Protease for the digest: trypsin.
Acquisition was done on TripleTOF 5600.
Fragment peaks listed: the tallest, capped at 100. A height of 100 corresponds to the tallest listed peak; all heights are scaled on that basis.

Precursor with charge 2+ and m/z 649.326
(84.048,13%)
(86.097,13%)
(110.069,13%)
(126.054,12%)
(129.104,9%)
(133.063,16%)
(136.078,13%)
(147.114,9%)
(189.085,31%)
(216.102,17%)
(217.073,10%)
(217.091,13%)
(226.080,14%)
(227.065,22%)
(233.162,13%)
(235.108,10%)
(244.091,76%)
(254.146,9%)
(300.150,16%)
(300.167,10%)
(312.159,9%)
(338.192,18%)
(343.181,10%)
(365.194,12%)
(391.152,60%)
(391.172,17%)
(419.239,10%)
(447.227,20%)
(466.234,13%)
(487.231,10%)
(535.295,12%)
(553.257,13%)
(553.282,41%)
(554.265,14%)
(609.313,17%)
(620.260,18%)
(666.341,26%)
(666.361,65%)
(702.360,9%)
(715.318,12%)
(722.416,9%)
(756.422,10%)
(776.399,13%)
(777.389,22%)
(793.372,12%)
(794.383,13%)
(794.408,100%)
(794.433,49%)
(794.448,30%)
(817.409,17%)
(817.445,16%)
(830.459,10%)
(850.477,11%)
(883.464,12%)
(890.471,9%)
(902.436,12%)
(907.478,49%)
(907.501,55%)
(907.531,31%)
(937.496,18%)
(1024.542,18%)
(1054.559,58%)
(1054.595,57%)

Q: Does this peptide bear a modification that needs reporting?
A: Modifications to report: none.

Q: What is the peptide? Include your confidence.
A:
- DQFLQLSQYR, near certain

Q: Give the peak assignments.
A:
m/z 86.10: immonium L/I
m/z 136.08: immonium Y
m/z 216.10: a2
m/z 226.08: b2-H2O
m/z 227.07: b2-NH3
m/z 244.09: b2
m/z 391.15: b3
m/z 466.23: y3
m/z 553.28: y4
m/z 666.36: y5
m/z 776.40: y6-H2O
m/z 777.39: y6-NH3
m/z 794.41: y6
m/z 890.47: y7-NH3
m/z 907.50: y7
m/z 1054.56: y8